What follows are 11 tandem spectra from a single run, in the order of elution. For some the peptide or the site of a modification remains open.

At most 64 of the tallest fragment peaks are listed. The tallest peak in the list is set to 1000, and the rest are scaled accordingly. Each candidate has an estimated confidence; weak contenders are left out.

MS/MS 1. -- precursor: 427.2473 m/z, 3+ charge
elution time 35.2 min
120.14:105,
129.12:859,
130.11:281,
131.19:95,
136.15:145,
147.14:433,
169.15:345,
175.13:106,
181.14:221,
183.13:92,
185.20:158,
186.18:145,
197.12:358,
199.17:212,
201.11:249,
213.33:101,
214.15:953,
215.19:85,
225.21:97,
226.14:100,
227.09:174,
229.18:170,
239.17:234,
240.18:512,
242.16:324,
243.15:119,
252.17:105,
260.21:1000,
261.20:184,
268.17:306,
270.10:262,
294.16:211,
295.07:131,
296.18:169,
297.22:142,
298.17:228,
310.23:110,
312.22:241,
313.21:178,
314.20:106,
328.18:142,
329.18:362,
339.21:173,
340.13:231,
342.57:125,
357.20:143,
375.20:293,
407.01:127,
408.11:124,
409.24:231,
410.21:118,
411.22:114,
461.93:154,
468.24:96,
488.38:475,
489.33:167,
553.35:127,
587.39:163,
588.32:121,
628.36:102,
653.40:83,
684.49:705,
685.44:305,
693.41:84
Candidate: ED(-18.01)LQKPVLDLK
Conf.: tentative, 60%
Other possibilities: E(-18.01)DLQKPVLDLK (speculative, 20%); something unlisted (speculative, 20%)
The doubt is over which residue is modified.
Precursor neutral mass: 1278.720 Da
Interpreted peaks, taking the likeliest candidate:
- 129.12: y1-H2O
- 147.14: y1
- 227.09: b2
- 242.16: y2-H2O
- 260.21: y2
- 294.16: y5^2
- 312.22: a3
- 340.13: b3
- 357.20: y3-H2O
- 375.20: y3
- 407.01: y7^2
- 468.24: b4
- 488.38: y4
- 489.33: y4 13C
- 587.39: y5
- 684.49: y6
- 685.44: y6 13C
- 693.41: b6

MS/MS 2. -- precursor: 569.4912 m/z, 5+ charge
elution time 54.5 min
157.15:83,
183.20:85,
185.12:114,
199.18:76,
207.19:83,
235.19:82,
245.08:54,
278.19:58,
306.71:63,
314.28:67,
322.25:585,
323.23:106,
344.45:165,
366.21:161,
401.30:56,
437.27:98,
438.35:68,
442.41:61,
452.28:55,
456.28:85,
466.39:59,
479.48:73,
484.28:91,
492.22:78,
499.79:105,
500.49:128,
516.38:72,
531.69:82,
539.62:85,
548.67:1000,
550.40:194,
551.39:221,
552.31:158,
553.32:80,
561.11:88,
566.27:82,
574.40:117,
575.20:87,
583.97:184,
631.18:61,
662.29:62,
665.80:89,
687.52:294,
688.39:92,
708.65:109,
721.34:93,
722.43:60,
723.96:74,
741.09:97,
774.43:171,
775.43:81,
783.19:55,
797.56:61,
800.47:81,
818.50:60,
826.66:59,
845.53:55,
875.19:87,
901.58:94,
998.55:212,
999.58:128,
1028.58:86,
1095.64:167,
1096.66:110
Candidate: PSFC(+57.02)TKPITC(+57.02)KDELAPPTLHLDFR
Conf.: firm, 99%
Other possibilities: nothing close
Precursor mass error: +1.8 ppm; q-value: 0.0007; Precursor neutral mass: 2842.420 Da
Interpreted peaks:
- 157.15: a2 or y1-H2O
- 185.12: b2
- 314.28: b3-H2O
- 322.25: y2
- 344.45: y5^2
- 437.27: y3
- 466.39: b8^2
- 492.22: b4
- 499.79: y8^2
- 548.67: y9^2
- 550.40: y4
- 551.39: y14^3
- 566.27: precursor-H2O^5
- 583.97: y10^2 or b15^3
- 687.52: y5
- 688.39: y5 13C
- 721.34: b6
- 783.19: b13^2
- 800.47: y6
- 818.50: b7
- 826.66: y14^2
- 875.19: b15^2
- 901.58: y7
- 998.55: y8
- 999.58: y8 13C
- 1095.64: y9
- 1096.66: y9 13C

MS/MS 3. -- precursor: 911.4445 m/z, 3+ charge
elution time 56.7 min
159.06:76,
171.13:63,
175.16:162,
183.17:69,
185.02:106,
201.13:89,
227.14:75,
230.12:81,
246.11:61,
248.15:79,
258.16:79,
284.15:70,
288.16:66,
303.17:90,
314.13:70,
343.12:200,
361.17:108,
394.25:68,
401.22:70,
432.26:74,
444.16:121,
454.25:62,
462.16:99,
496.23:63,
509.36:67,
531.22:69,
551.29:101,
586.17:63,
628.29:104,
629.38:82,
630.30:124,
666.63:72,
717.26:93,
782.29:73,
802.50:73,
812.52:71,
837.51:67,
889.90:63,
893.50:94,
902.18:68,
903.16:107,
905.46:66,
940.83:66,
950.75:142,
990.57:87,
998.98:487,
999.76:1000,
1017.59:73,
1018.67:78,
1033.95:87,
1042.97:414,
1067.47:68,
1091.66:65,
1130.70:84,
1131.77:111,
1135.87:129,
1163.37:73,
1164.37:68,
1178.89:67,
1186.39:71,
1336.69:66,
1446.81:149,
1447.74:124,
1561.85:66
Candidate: C(+57.02)SLTWSPPLQDGGSDISHYVVEKR at M+1
Conf.: firm, 98%
Other possibilities: nothing close
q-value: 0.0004; Precursor neutral mass: 2731.312 Da (M+1 peak)
Interpreted peaks:
- 159.06: immonium W
- 175.16: y1
- 230.12: b2-H2O
- 248.15: b2
- 303.17: y2
- 343.12: b3-H2O
- 361.17: b3
- 432.26: y3
- 444.16: b4-H2O
- 462.16: b4
- 509.36: y8^2
- 531.22: y4
- 628.29: y17-H2O^3
- 630.30: y5 or b5-H2O
- 717.26: b6-H2O
- 902.18: y16^2
- 905.46: precursor-H2O^3
- 950.75: y17^2
- 998.98: y18^2
- 1017.59: y8
- 1033.95: y19-H2O^2 or y19-NH3^2
- 1042.97: y19^2
- 1130.70: y9
- 1135.87: y20^2
- 1186.39: y21^2
- 1446.81: y13
- 1447.74: y13 13C
- 1561.85: y14

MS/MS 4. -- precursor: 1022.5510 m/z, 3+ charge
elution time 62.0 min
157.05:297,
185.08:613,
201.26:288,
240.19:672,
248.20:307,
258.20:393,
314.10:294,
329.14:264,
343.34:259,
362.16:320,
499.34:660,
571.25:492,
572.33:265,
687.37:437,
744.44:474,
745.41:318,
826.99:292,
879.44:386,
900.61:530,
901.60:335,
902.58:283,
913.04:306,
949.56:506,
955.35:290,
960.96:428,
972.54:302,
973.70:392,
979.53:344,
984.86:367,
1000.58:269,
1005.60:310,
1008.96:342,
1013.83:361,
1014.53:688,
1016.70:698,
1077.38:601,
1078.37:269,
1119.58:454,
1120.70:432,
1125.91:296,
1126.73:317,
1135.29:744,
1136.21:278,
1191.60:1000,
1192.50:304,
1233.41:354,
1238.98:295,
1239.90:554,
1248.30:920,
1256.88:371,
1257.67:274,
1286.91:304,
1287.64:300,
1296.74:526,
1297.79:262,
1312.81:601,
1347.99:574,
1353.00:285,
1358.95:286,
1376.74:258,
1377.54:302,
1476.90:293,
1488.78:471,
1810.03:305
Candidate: IAEQELLDASERVQ(+0.98)LLHTQNTSLINTK
Conf.: tentative, 40%
Other possibilities: IAEQELLDASERVQLLHTQN(+0.98)TSLINTK (speculative, 15%); IAEQELLDASERVQLLHTQ(+0.98)NTSLINTK (speculative, 10%); IAEQELLDASERVQLLHTQNTSLIN(+0.98)TK (speculative, 5%); something unlisted (speculative, 30%)
The doubt is over which residue is modified.
Precursor neutral mass: 3064.631 Da
Interpreted peaks, taking the likeliest candidate:
- 157.05: a2
- 185.08: b2
- 248.20: y2
- 314.10: b3
- 362.16: y3
- 571.25: b5 or y15^3
- 826.99: b22^3 or y22-NH3^3
- 955.35: y25-H2O^3 or a9
- 984.86: y26^3
- 1000.58: y9-H2O
- 1016.70: precursor-H2O^3
- 1077.38: y19^2
- 1119.58: y10
- 1135.29: y20^2
- 1191.60: y21^2
- 1239.90: b22^2
- 1248.30: y22^2
- 1256.88: y11
- 1287.64: b23-NH3^2 or b23-H2O^2
- 1312.81: y23^2
- 1353.00: b24^2
- 1376.74: y24^2
- 1476.90: y26^2
- 1810.03: b16

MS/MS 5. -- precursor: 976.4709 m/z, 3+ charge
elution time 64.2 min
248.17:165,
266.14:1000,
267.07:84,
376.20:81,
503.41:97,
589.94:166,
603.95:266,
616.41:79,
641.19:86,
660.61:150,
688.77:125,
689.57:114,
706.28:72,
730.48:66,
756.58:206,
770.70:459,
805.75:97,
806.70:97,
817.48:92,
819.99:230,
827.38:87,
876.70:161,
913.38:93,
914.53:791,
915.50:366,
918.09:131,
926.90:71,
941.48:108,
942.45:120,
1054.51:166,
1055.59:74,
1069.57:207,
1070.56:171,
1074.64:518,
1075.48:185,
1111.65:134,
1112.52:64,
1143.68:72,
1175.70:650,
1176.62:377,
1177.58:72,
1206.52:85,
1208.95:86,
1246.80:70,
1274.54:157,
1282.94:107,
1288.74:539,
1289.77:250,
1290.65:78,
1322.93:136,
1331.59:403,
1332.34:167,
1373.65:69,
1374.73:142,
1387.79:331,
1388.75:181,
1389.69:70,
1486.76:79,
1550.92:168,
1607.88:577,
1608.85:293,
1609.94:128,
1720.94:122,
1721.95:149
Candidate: AGHPFMWNQHLGYVLTC(+57.02)PSNLGTGLR at M+1
Conf.: fair, 65%
Other possibilities: AGHPFMWN(+0.98)QHLGYVLTC(+57.02)PSNLGTGLR (speculative, 5%); AGHPFMWNQHLGYVLTC(+57.02)PSN(+0.98)LGTGLR (speculative, 5%); something unlisted (speculative, 25%)
Precursor neutral mass: 2926.391 Da (M+1 peak)
Interpreted peaks, taking the likeliest candidate:
- 248.17: b3-H2O
- 266.14: b3
- 503.41: y5
- 603.95: b10^2
- 616.41: y6
- 660.61: b11^2
- 688.77: b12^2
- 730.48: y7
- 770.70: b13^2
- 817.48: y8
- 819.99: b14^2
- 827.38: b7
- 876.70: b15^2
- 914.53: y9
- 915.50: y9 13C
- 918.09: b16-H2O^2 or b25^3
- 926.90: b16^2
- 941.48: b8
- 1069.57: b9
- 1070.56: b9 13C
- 1074.64: y10
- 1075.48: y10 13C
- 1143.68: y20^2
- 1175.70: y11
- 1176.62: y11 13C
- 1206.52: b10
- 1282.94: y22^2 or b23-H2O^2
- 1288.74: y12
- 1289.77: y12 13C
- 1331.59: y23^2
- 1387.79: y13
- 1388.75: y13 13C
- 1550.92: y14
- 1607.88: y15
- 1608.85: y15 13C
- 1720.94: y16
- 1721.95: y16 13C

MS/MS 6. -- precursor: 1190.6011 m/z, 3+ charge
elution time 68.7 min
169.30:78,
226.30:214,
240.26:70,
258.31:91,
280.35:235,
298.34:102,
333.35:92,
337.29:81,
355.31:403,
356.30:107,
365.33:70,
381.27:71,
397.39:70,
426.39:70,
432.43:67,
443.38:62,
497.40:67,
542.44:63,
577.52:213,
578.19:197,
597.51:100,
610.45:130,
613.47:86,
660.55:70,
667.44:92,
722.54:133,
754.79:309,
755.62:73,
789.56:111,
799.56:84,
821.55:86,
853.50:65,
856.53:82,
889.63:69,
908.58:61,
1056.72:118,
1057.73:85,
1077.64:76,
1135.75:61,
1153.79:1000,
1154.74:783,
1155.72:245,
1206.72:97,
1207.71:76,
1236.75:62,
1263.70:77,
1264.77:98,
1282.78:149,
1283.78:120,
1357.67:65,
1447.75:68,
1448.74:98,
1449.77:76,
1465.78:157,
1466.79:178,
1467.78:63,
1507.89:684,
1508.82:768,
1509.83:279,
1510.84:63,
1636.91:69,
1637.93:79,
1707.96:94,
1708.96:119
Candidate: VSAVNAAGEGPPGETQPVTVAEPQ(+0.98)EPPAVELDVSVK
Conf.: tentative, 50%
Other possibilities: VSAVNAAGEGPPGETQ(+0.98)PVTVAEPQEPPAVELDVSVK (speculative, 20%); VSAVNAAGEGPPGETQPVTVAEPQEPPAVELDVSVK at M+1 (speculative, 15%); something unlisted (speculative, 15%)
Precursor neutral mass: 3568.781 Da
Interpreted peaks, taking the likeliest candidate:
- 169.30: b2-H2O
- 240.26: b3-H2O
- 258.31: b3
- 333.35: y3
- 432.43: y4
- 443.38: a5
- 542.44: b6
- 577.52: y11^2
- 613.47: b7
- 660.55: y6
- 754.79: y14^2
- 789.56: y7
- 799.56: b9
- 856.53: b10
- 1056.72: y10
- 1057.73: y10 13C
- 1153.79: y11
- 1154.74: y11 13C
- 1236.75: b14
- 1264.77: y12-H2O
- 1282.78: y12
- 1283.78: y12 13C
- 1357.67: y26^2
- 1447.75: b16-H2O
- 1448.74: b16-NH3
- 1449.77: b16-NH3 13C
- 1465.78: b16
- 1466.79: b16 13C
- 1508.82: y14
- 1509.83: y14 13C
- 1637.93: y15
- 1708.96: y16

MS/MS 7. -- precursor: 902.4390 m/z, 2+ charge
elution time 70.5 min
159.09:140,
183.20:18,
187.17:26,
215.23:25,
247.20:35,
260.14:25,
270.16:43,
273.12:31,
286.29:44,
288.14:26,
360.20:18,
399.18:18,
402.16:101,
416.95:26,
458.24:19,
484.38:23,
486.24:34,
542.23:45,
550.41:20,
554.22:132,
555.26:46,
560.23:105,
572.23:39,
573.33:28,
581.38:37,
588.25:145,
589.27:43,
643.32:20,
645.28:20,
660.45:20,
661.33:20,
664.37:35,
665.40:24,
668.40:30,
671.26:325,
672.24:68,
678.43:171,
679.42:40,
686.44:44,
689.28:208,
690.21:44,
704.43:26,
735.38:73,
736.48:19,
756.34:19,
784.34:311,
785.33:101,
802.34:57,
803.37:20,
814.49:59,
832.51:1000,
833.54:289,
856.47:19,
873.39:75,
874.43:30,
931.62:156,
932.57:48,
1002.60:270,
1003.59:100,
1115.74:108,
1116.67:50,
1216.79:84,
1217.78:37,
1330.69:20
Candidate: C(+39.99)EEWTIAVPGPPHSLK
Conf.: fair, 75%
Other possibilities: something unlisted (speculative, 25%)
Precursor neutral mass: 1802.863 Da
Interpreted peaks:
- 159.09: immonium W
- 260.14: y2
- 273.12: b2
- 402.16: b3
- 416.95: y8^2
- 484.38: y4
- 560.23: a4
- 581.38: y5
- 588.25: b4
- 589.27: b4 13C
- 660.45: y6-H2O
- 671.26: b5-H2O
- 678.43: y6
- 679.42: y6 13C
- 689.28: b5
- 690.21: b5 13C
- 735.38: y7
- 736.48: y7 13C
- 784.34: b6-H2O
- 785.33: b6-H2O 13C
- 802.34: b6
- 803.37: b6 13C
- 814.49: y8-H2O
- 832.51: y8
- 833.54: y8 13C
- 873.39: b7
- 874.43: b7 13C
- 931.62: y9
- 932.57: y9 13C
- 1002.60: y10
- 1003.59: y10 13C
- 1115.74: y11
- 1116.67: y11 13C
- 1216.79: y12
- 1217.78: y12 13C

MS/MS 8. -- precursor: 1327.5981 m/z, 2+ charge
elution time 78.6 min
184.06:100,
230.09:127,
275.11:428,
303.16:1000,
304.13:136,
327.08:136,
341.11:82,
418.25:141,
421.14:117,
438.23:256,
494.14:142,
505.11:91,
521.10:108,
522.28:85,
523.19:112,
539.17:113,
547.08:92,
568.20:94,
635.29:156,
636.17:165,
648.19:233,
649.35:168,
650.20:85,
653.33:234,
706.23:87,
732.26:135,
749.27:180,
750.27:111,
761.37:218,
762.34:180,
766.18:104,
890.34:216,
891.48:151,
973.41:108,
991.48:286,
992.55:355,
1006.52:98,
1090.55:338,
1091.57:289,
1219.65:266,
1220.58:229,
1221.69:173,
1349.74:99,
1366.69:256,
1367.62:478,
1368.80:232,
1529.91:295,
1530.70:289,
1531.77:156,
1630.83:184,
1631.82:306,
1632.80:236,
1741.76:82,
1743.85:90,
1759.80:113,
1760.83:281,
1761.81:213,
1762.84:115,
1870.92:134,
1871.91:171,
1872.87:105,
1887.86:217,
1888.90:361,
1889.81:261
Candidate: C(+57.02)NYTNIQETYFEVTELTEDQR at M+1
Conf.: firm, 98%
Other possibilities: nothing close
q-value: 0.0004; Precursor neutral mass: 2653.182 Da (M+1 peak)
Interpreted peaks:
- 275.11: b2
- 303.16: y2
- 418.25: y3
- 421.14: b3-NH3
- 438.23: b3
- 521.10: b4-H2O
- 539.17: b4
- 635.29: b5-H2O
- 636.17: b5-NH3
- 648.19: y5
- 653.33: b5
- 749.27: b6-NH3
- 750.27: b6-NH3 13C
- 761.37: y6
- 766.18: b6
- 890.34: y7
- 891.48: y7 13C
- 973.41: y8-H2O
- 991.48: y8
- 1006.52: b8-NH3
- 1090.55: y9
- 1091.57: y9 13C
- 1219.65: y10
- 1220.58: y10 13C
- 1366.69: y11
- 1630.83: y13
- 1741.76: y14-H2O
- 1759.80: y14
- 1870.92: y15-NH3
- 1871.91: y15-NH3 13C
- 1887.86: y15

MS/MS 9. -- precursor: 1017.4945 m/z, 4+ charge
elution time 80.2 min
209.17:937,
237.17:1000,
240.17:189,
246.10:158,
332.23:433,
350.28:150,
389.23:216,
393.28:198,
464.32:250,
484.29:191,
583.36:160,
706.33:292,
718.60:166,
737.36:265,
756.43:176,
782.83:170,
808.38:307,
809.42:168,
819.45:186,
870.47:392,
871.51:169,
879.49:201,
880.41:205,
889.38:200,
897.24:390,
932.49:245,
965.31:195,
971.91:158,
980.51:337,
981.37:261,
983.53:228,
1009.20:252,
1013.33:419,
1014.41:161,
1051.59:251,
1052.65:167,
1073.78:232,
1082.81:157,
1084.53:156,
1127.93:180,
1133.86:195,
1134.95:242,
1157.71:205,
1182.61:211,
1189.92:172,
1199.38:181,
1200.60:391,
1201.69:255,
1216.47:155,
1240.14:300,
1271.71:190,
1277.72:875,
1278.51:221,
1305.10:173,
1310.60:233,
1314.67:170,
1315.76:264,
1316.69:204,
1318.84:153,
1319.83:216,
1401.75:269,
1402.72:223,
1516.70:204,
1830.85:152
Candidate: HVLATLGERLTEDEVEKLMAGQEDSNGC(+57.02)INYEAFVK at M+1
Conf.: fair, 65%
Other possibilities: HVLATLGERLTEDEVEKLMAGQEDSN(+0.98)GC(+57.02)INYEAFVK (speculative, 15%); something unlisted (speculative, 20%)
The extra dalton could be deamidation or an isotope peak.
Precursor neutral mass: 4065.949 Da (M+1 peak)
Interpreted peaks, taking the likeliest candidate:
- 209.17: a2
- 237.17: b2
- 246.10: y2
- 332.23: b3-H2O
- 350.28: b3
- 393.28: y3
- 464.32: y4
- 718.60: b13^2
- 756.43: y6
- 782.83: b14^2
- 870.47: y7
- 871.51: y7 13C
- 889.38: b24^3
- 897.24: b16^2
- 983.53: y8
- 1073.78: y19^2
- 1082.81: y28^3 or b19^2
- 1182.61: y10-H2O or y31^3
- 1200.60: y10
- 1201.69: y10 13C
- 1277.72: y34^3
- 1310.60: y35^3
- 1314.67: y11
- 1401.75: y12
- 1402.72: y12 13C
- 1516.70: y13
- 1830.85: y16

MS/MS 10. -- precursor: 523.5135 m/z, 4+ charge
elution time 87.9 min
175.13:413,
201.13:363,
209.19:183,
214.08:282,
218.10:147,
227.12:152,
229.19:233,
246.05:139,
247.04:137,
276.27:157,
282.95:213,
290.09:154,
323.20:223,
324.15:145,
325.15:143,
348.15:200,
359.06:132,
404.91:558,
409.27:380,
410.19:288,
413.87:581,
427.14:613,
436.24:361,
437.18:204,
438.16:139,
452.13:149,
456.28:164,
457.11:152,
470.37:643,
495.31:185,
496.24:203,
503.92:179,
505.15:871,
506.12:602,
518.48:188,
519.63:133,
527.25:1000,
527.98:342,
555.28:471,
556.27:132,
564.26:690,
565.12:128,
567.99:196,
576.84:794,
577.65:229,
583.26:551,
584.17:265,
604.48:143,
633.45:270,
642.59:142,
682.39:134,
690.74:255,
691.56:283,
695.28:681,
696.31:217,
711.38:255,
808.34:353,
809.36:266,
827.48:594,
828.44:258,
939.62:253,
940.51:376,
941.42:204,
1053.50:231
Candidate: QPDLFKD(-18.01)IVNMLMHHDR
Conf.: tentative, 55%
Other possibilities: QPD(-18.01)LFKDIVNMLMHHDR (speculative, 25%); something unlisted (speculative, 20%)
The doubt is over which residue is modified.
Precursor neutral mass: 2090.025 Da
Interpreted peaks, taking the likeliest candidate:
- 175.13: y1
- 214.08: y3^2
- 290.09: y2
- 323.20: b3-H2O
- 348.15: y5^2
- 413.87: b7^2
- 427.14: y3
- 436.24: b4-H2O
- 470.37: b8^2
- 527.25: y8^2
- 564.26: y4
- 565.12: y4 13C
- 567.99: b10-H2O^2 or y9-H2O^2
- 576.84: y9^2 or b10^2
- 583.26: b5-H2O
- 584.17: b5-H2O 13C
- 633.45: y10^2 or b11-H2O^2
- 642.59: b11^2
- 695.28: y5
- 696.31: y5 13C
- 711.38: b6-H2O
- 808.34: y6
- 1053.50: y8

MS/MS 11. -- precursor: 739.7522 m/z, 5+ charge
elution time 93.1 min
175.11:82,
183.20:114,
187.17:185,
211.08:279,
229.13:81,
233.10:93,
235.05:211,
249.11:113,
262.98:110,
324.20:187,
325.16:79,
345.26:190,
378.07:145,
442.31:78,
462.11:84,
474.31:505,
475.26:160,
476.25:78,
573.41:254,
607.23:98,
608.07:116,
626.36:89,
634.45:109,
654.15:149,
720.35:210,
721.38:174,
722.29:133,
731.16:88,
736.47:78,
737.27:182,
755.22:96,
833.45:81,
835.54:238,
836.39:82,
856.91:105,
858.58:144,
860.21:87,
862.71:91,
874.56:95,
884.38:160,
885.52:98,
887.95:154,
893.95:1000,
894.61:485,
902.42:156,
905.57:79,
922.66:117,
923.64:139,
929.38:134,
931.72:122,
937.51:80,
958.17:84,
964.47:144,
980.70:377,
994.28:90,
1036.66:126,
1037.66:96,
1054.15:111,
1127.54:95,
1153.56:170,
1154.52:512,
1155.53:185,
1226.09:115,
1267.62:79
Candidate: MMDFETFLPMLQHISKN(+0.98)KDTGTYEDFVEGLR at M+1
Conf.: fair, 75%
Other possibilities: MMDFETFLPMLQ(+0.98)HISKNKDTGTYEDFVEGLR at M+1 (speculative, 10%); something unlisted (speculative, 15%)
Precursor neutral mass: 3693.725 Da (M+1 peak)
Interpreted peaks, taking the likeliest candidate:
- 175.11: y1
- 235.05: a2
- 345.26: y3
- 378.07: b3
- 474.31: y4
- 475.26: y4 13C
- 573.41: y5
- 654.15: b5 or y17^3
- 720.35: y6
- 737.27: b6-H2O
- 755.22: b6
- 835.54: y7
- 836.39: y7 13C
- 884.38: b7-H2O
- 885.52: b7-H2O 13C
- 893.95: y23^3
- 902.42: b7
- 931.72: y24^3
- 964.47: y8
- 980.70: y17^2
- 1127.54: y9
- 1154.52: b19^2
- 1226.09: y21^2
- 1267.62: y11-H2O

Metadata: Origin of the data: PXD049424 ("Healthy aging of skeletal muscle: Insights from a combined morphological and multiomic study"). The biological source of the sample is Homo sapiens. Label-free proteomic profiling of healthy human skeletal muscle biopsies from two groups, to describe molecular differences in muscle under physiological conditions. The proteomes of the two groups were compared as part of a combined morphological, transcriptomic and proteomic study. The proteins had been digested by trypsin. How were the spectra acquired? On Orbitrap Fusion Lumos, using HCD. Fragments were measured at unit resolution, so match them within 0.5 m/z.